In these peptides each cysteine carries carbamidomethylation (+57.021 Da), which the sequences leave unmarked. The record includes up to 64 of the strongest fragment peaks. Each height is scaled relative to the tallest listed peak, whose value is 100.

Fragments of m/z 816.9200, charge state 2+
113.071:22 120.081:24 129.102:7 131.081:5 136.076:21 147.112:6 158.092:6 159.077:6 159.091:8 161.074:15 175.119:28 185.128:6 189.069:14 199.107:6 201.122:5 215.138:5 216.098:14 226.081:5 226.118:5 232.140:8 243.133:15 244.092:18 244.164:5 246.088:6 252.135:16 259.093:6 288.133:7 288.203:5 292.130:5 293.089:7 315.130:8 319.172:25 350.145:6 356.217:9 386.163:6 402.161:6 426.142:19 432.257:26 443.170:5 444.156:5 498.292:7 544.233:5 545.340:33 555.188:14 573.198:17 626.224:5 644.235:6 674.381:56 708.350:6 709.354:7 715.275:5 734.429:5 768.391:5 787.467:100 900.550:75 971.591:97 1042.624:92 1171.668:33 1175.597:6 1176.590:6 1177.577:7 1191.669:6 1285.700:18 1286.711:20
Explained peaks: 175.119 y1 +R; 232.140 y2 +G; 319.172 y3 +S; 432.257 y4 +L; 545.340 y5 +I; 674.381 y6 +E; 787.467 y7 +I; 900.550 y8 +I; 971.591 y9 +A; 1042.624 y10 +A; 1171.668 y11 +E; 1285.700 y12 +N; 189.069 b2 +GM; 246.088 b3 +G; 158.092 y1-NH3; 443.170 b5-H2O; 444.156 b5-NH3; 573.198 b6-NH3; 644.235 b7-NH3; 715.275 b8-NH3; 161.074 a2; 131.081 internal-GT-CO; 159.077 internal-GT; 185.128 internal-AI; 201.122 internal-LS; 215.138 internal-IE-CO; 216.098 internal-TN; 226.081 internal-NE-H2O; 243.133 internal-IE; 244.092 internal-NE; 315.130 internal-NEA; 356.217 internal-IIE; 386.163 internal-NEAA; 402.161 internal-GTNE; 1286.711 y12 isotope
Leading candidate: GMGTNEAAIIEILSGR isolated at M+1, probability 0.90
Mods: none | Chemical formula: C68H118N20O24S | Share of listed intensity explained: 76% | Backbone bonds with an ion: 14 of 15 | Measured neutral mass: 1631.825 Da (M+1 peak) | Stretches of unproven order: G1-M2

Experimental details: Source species: Homo sapiens. Sample conditions: material: colon mucosa biopsy (sigmoid); clinical group: healthy control; method: nanoLC C18, Q Exactive Plus, positive DDA, label-free. Precursor fragmentation: HCD.